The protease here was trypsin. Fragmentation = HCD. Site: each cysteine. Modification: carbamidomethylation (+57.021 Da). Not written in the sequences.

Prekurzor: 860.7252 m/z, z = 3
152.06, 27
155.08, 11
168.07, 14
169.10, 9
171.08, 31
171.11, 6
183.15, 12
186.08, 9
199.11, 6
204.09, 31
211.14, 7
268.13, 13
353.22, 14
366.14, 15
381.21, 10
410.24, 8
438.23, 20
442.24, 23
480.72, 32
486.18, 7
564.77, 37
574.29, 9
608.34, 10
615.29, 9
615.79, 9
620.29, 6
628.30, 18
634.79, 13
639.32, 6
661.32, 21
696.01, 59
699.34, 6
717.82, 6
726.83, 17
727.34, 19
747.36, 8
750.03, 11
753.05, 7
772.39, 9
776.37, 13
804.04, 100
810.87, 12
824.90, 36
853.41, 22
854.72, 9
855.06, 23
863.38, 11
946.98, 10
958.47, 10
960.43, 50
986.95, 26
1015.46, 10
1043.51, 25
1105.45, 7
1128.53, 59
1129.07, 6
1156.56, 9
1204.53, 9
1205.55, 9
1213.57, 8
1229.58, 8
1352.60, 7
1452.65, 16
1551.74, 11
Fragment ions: 574.29 = y5, 661.32 = y6, 863.38 = y8, 960.43 = y9, 480.72 = y9++, 1128.53 = y11, 564.77 = y11++, 1229.58 = y12, 615.29 = y12++, 620.29 = b6, 1105.45 = b11, 1204.53 = b12, 1452.65 = b14, 726.83 = b14++, 810.87 = b16++, 1015.46 = y20-H2O++, 199.11 = b2-NH3, 717.82 = b14-H2O++, 854.72 = parent-H2O+++, 486.18 = PGTDD internal, 615.79 = y12++ M+1, 855.06 = parent-H2O+++ M+1
Sequence: SKETSSPGTDDVFTPAPSDSPSSQR [fairly high]
Theoretical neutral mass: 2579.1623 Da | Explained intensity: 34% | Backbone bonds with an ion: 9 of 24 | Precursor neutral mass: 2579.154 Da | Order not shown by the fragments: S1-S6, P7-D11, P15-A16, S18-D19, P21-R25